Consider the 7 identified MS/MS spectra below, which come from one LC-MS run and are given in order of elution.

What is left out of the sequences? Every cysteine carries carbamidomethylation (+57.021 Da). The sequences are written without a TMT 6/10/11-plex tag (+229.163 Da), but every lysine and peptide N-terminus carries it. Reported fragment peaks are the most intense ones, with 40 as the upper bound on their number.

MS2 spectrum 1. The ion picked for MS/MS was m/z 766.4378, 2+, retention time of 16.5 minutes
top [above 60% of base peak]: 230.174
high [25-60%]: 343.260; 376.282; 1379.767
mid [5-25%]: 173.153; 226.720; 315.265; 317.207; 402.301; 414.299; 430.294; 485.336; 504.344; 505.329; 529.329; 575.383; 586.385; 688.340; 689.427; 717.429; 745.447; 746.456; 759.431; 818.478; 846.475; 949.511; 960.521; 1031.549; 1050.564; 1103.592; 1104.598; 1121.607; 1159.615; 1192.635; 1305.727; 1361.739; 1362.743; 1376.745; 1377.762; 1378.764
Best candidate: DIDDVPGTNK, good, 90%
Modified residues: only the fixed ones
Peak identities: 230.174 cleaved tag; 317.207 a1; 376.282 y1; 430.294 a2; 688.340 b4; 745.447 y5

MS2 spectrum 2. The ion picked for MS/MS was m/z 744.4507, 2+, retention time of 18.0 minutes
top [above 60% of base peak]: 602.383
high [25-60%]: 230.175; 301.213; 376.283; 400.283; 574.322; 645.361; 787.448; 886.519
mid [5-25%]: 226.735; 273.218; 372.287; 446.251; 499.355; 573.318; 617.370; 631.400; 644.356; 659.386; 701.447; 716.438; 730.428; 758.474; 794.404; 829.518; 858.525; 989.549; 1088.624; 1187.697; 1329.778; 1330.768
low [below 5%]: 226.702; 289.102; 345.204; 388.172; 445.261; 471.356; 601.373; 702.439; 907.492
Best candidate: AVVCAGVPEK, firm, 99%
Modified residues: only the fixed ones
Peak identities: 230.175 cleaved tag; 273.218 a1; 289.102 CAG internal; 301.213 b1; 372.287 a2; 376.283 y1; 388.172 VCAG internal; 400.283 b2; 471.356 a3; 499.355 b3; 602.383 y3; 631.400 a4; 659.386 b4; 701.447 y4; 702.439 a5; 730.428 b5; 758.474 y5; 787.448 b6; 829.518 y6; 858.525 a7; 886.519 b7; 989.549 y7; 1088.624 y8; 1187.697 y9

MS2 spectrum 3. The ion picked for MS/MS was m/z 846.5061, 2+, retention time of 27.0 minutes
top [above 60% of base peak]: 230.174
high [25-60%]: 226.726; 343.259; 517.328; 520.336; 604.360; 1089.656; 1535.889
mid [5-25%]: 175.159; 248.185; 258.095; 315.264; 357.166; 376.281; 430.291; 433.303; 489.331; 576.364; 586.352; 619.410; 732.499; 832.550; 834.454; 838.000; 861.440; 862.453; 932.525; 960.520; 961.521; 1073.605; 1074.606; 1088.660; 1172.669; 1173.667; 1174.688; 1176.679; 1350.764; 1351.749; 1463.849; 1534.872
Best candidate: LSSSPCVLVSGK, firm, 99%
Modified residues: only the fixed ones
Peak identities: 230.174 cleaved tag; 258.095 PC internal; 315.264 a1; 343.259 b1; 357.166 PCV internal; 376.281 y1; 430.291 b2; 433.303 y2; 489.331 a3; 517.328 b3; 520.336 y3; 576.364 a4; 586.352 b4-H2O; 604.360 b4; 619.410 y4; 732.499 y5; 838.000 parent-NH3 2+; 861.440 b6; 862.453 b6 isotope; 932.525 a7; 960.520 b7; 961.521 b7 isotope; 1073.605 b8; 1088.660 y8; 1172.669 b9

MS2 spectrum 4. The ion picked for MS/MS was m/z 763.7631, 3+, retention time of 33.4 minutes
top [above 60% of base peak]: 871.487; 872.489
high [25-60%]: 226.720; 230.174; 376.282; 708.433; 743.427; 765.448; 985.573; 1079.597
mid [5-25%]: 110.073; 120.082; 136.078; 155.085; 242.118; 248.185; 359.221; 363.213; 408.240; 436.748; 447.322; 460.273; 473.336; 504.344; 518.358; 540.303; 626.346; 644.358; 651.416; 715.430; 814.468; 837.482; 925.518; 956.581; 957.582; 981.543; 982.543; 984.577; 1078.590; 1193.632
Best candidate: ETPSVAGIINPGSEGFQK, firm, 99%
Modified residues: only the fixed ones
Peak identities: 120.082 immonium F; 155.085 PG internal; 230.174 cleaved tag; 242.118 PGS internal; 359.221 b1; 376.282 y1; 460.273 b2; 504.344 y2; 626.346 b4-H2O; 644.358 b4; 651.416 y3; 708.433 y4; 715.430 a5; 743.427 b5; 814.468 b6; 837.482 y5; 871.487 b7; 956.581 a8; 957.582 a8 isotope; 981.543 y7; 984.577 b8; 1078.590 y8

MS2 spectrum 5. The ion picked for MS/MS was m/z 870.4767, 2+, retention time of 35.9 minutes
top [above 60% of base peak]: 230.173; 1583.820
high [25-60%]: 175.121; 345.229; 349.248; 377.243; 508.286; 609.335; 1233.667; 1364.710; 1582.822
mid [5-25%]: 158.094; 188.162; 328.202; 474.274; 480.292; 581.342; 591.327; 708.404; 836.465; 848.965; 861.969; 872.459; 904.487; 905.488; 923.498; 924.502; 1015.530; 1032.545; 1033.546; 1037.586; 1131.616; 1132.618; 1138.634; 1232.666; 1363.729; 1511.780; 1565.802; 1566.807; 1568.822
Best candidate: FMTVQSLTEEGLR, firm, 99%
Modified residues: only the fixed ones
Peak identities: 158.094 y1-NH3; 175.121 y1; 230.173 cleaved tag; 328.202 y3-NH3; 345.229 y3; 349.248 a1; 377.243 b1; 474.274 y4; 480.292 a2; 508.286 b2; 581.342 a3; 591.327 b3-H2O; 609.335 b3; 708.404 b4; 836.465 b5; 861.969 parent-NH3 2+; 904.487 y8; 905.488 b6-H2O; 923.498 b6; 924.502 b6 isotope; 1032.545 y9; 1033.546 y9 isotope; 1131.616 y10; 1232.666 y11

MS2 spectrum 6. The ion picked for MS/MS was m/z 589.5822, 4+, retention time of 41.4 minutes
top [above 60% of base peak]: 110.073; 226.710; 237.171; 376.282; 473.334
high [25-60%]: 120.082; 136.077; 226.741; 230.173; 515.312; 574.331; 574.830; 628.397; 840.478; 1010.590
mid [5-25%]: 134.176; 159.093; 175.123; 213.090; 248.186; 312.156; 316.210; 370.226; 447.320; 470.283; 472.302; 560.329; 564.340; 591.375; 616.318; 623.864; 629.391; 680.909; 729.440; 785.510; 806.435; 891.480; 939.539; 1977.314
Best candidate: GIDIPDVAHVINYDMPK, firm, 99%
Modified residues: only the fixed ones
Peak identities: 110.073 immonium H; 136.077 immonium Y; 213.090 PD internal; 230.173 cleaved tag; 237.171 y2 2+; 312.156 PDV internal; 376.282 y1; 473.334 y2; 515.312 b3; 574.331 b9 2+; 574.830 b9 2+ isotope; 623.864 b10 2+; 628.397 b4; 629.391 b4 isotope; 840.478 b6; 939.539 b7; 1010.590 b8

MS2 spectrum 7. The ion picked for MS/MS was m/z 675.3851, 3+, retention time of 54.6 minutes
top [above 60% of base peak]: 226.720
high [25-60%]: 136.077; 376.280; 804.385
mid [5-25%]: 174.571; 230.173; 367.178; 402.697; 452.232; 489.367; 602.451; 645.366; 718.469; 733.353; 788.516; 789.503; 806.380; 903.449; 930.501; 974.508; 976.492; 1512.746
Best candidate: DMEGAAVAYVADLLK, firm, 99%
Modified residues: only the fixed ones
Peak identities: 136.077 immonium Y; 230.173 cleaved tag; 376.280 y1; 489.367 y2; 602.451 y3; 733.353 b5; 788.516 y5; 804.385 b6; 903.449 b7; 974.508 b8

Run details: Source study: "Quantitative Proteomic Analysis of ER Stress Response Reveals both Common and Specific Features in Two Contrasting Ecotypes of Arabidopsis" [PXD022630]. The sample was obtained from Arabidopsis thaliana. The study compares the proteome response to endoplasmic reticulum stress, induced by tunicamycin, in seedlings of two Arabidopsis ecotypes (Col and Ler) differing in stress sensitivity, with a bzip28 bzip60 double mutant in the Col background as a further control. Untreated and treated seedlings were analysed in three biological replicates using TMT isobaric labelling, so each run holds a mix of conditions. Sample details: material: whole seedlings. Enzyme used for proteolysis: trypsin. Spectra were acquired by HCD fragmentation; the instrument was Q Exactive.